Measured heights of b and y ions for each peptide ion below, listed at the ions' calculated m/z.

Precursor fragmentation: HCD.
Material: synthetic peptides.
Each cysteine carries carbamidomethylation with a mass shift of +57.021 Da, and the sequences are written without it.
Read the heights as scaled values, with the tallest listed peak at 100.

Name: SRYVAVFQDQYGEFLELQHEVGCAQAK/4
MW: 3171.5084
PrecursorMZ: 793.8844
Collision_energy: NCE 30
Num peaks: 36
147.113 6 y1
218.150 9 y2
244.140 2 b2
346.208 2 y3
407.204 1 b3
412.227 5 b7^2
417.246 3 y4
476.256 2 b8^2
500.237 3 y9^2
506.272 11 b4
533.769 2 b9^2
577.309 30 b5
597.799 1 b10^2
620.809 8 y11^2
634.298 16 y6
676.378 100 b6
679.330 7 b11^2
685.330 11 y12^2
707.841 1 b12^2
733.366 10 y7
741.872 10 y13^2
815.406 19 y14^2
823.446 32 b7
862.409 10 y8
879.928 5 y15^2
908.438 58 y16^2
951.505 15 b8
989.970 30 y17^2
999.468 17 y9
1053.999 4 y18^2
1066.532 16 b9
1111.513 12 y19^2
1127.526 7 y10
1194.590 15 b10
1240.610 8 y11
1369.653 4 y12

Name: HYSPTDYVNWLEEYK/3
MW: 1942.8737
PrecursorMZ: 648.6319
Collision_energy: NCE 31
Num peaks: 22
147.113 15 y1
284.634 6 y4^2
293.635 2 b5^2
301.130 42 b2
310.176 27 y2
388.162 22 b3
432.680 4 b7^2
434.216 2 y6^2
439.219 11 y3
482.214 3 b8^2
568.261 34 y4
586.262 6 b5
632.275 2 b10^2
681.345 45 y5
701.289 100 b6
864.352 68 b7
867.425 33 y6
963.421 13 b8
981.468 64 y7
1077.464 19 b9
1080.536 8 y8
1263.543 3 b10

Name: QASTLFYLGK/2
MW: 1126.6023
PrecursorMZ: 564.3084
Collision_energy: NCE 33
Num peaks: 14
147.113 20 y1
200.103 21 b2
204.134 100 y2
287.135 4 b3
317.218 66 y3
370.721 2 y6^2
421.245 3 y7^2
480.282 65 y4
627.350 98 y5
740.434 45 y6
841.482 18 y7
928.514 46 y8
981.504 2 b9
999.551 10 y9

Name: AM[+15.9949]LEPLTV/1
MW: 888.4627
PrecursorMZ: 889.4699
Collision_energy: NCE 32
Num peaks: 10
219.080 63 b2
219.134 30 y2
332.164 50 b3
332.218 6 y3
429.271 100 y4
461.206 32 b4
558.259 2 b5
558.313 2 y5
671.343 9 b6
772.391 7 b7

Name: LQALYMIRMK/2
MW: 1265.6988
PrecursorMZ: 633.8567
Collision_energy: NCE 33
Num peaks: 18
147.113 9 y1
242.150 77 b2
278.153 4 y2
313.187 57 b3
421.225 3 y6^2
426.271 5 b4
434.254 11 y3
477.767 2 y7^2
513.285 7 y8^2
547.338 10 y4
577.315 7 y9^2
678.379 27 y5
841.442 60 y6
954.526 37 y7
989.560 2 b8
1025.563 100 y8
1120.601 2 b9
1153.622 3 y9

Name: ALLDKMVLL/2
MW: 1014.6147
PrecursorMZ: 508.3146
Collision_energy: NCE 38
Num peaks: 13
132.102 90 y1
185.128 100 b2
245.186 46 y2
298.213 12 b3
344.254 3 y3
413.239 21 b4
541.334 22 b5
603.390 11 y5
672.375 93 b6
718.417 16 y6
771.443 49 b7
831.501 12 y7
884.527 6 b8

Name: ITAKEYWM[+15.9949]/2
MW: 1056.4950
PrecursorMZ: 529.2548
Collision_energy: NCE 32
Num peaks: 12
166.053 79 y1
215.139 30 b2
352.133 43 y2
414.271 3 b4
515.196 18 y3
543.314 12 b5
644.238 6 y4
706.377 15 b6
772.333 31 y5
843.371 100 y6
892.456 12 b7
944.418 85 y7

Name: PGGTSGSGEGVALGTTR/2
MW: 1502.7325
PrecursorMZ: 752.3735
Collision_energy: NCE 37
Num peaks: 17
155.081 53 b2
175.119 27 y1
212.103 70 b3
276.167 18 y2
313.151 16 b4
547.320 39 y5
618.357 48 y6
717.425 24 y7
774.447 74 y8
903.489 27 y9
960.511 53 y10
1047.543 42 y11
1104.564 63 y12
1191.596 100 y13
1292.644 17 y14
1349.666 27 y15
1406.687 74 y16

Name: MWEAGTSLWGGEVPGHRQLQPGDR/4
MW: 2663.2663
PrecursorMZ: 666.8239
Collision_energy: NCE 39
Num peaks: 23
175.119 87 y1
318.127 31 b2
420.890 4 y11^3
444.220 30 y4
447.170 9 b3
485.265 4 y8^2
518.207 5 b4
553.794 5 y9^2
572.279 4 y5
582.305 9 y10^2
630.831 72 y11^2
680.366 38 y12^2
685.363 9 y6
716.363 5 y20^3
744.887 7 y13^2
773.398 24 y14^2
801.908 100 y15^2
813.421 14 y7
894.948 44 y16^2
926.433 3 b17^2
951.490 11 y17^2
995.006 7 y18^2
1109.559 3 y21^2